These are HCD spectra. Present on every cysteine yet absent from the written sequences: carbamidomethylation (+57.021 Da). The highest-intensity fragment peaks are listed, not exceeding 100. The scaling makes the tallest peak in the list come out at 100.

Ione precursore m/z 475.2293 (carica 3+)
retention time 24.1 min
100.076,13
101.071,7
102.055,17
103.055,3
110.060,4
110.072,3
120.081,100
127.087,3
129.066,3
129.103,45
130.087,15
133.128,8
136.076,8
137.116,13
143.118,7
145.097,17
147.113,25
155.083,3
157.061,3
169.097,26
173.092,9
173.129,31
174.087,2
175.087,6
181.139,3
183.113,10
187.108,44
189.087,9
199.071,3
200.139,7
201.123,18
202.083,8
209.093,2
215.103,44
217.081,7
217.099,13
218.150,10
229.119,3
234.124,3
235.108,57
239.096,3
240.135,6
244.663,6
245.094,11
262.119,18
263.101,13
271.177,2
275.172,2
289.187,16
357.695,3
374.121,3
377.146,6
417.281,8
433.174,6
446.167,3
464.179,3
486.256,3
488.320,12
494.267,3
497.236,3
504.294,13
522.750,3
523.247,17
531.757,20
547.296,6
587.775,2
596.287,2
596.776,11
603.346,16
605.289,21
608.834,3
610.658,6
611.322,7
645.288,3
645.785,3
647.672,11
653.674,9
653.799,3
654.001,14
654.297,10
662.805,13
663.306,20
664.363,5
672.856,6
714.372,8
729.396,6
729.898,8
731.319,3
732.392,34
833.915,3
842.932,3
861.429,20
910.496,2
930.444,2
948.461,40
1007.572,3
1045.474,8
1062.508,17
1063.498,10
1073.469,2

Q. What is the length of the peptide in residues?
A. It contains 13 residues.

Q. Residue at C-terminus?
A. K = lysine.

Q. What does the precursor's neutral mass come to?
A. 1422.666 Da, which is the difference m/z − 1.00728 multiplied by 3.

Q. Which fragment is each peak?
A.
m/z 102.055: imm(E)
m/z 120.081: imm(F)
m/z 129.103: y1-H2O
m/z 130.087: y1-NH3
m/z 145.097: y3++
m/z 147.113: y1
m/z 174.087: internal NS-CO
m/z 187.108: a2
m/z 189.087: internal SE-CO
m/z 199.071: internal SE-H2O
m/z 200.139: y2-H2O
m/z 201.123: y2-NH3
m/z 202.083: internal NS
m/z 215.103: b2
m/z 217.081: internal SE
m/z 218.150: y2
m/z 234.124: internal FN-CO
m/z 235.108: internal DF-CO
m/z 244.663: y5++
m/z 262.119: internal FN
m/z 263.101: internal DF
m/z 271.177: y3-H2O
m/z 289.187: y3
m/z 357.695: y7-H2O++
m/z 374.121: internal EED
m/z 377.146: internal DFN
m/z 417.281: y4
m/z 464.179: internal DFNS
m/z 488.320: y5
m/z 522.750: y10-H2O++
m/z 523.247: y10-NH3++
m/z 531.757: y10++
m/z 596.287: y11-H2O++
m/z 596.776: y11-NH3++
m/z 603.346: y6
m/z 605.289: y11++
m/z 653.799: y12-H2O++
m/z 654.297: y12-NH3++
m/z 662.805: y12++
m/z 663.306: y12++ isotope
m/z 714.372: y7-H2O
m/z 732.392: y7
m/z 861.429: y8
m/z 930.444: y9-H2O
m/z 948.461: y9
m/z 1045.474: y10-NH3
m/z 1062.508: y10

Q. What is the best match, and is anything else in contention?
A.
  VDFNSEEDAKAAK 0.99

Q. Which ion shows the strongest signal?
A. The peak at m/z 120.081 is imm(F): the immonium ion of phenylalanine.